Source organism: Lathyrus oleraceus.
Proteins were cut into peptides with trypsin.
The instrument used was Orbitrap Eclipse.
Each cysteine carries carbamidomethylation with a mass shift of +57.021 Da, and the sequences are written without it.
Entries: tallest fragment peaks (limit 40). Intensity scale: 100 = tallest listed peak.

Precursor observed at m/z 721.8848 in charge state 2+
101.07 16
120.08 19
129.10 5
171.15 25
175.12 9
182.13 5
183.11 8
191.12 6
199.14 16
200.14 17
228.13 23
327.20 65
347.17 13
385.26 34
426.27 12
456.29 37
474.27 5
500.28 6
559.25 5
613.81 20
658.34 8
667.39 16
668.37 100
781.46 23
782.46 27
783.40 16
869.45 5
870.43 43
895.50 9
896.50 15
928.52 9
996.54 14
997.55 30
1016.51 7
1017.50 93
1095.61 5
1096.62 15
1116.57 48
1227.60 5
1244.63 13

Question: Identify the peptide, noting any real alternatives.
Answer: VVQVFSDPN(deam)APLR
Reliability: 99%

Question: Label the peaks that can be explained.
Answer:
  101.07 imm(Q)
  120.08 imm(F)
  171.15 a2
  175.12 y1
  199.14 b2
  200.14 internal VQ-CO
  228.13 internal VQ
  327.20 b3
  385.26 y3
  426.27 b4
  456.29 y4
  474.27 internal VQVF
  613.81 y11-H2O²⁺
  668.37 y6
  783.40 y7
  870.43 y8
  1017.50 y9
  1116.57 y10
  1227.60 y11-NH3
  1244.63 y11

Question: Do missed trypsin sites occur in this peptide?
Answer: The peptide contains none.

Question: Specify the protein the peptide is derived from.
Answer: NAD(P)-binding domain-containing protein (KIW84_075688, A0A9D4ZZT6, Pisum sativum), residues 330 to 342.

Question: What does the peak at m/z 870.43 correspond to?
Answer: The ion observed at m/z 870.43 is y8. It represents the last 8 residues (SDPNAPLR), charge 1+.

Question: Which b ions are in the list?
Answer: b2, b3 and b4.